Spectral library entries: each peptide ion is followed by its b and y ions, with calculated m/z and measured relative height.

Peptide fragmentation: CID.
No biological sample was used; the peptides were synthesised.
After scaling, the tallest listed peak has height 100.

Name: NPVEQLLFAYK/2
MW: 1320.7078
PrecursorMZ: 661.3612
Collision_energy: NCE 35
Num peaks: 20
212.103 7 b2+
310.176 14 y2+
311.171 22 b3+
381.213 28 y3+
440.214 15 b4+
441.758 2 y7++
528.282 73 y4+
555.813 15 y9++
568.273 7 b5+
604.340 72 y10++
641.366 35 y5+
681.357 14 b6+
754.450 29 y6+
794.441 29 b7+
882.508 49 y7+
941.509 16 b8+
1011.551 100 y8+
1012.546 34 b9+
1110.619 28 y9+
1175.609 16 b10+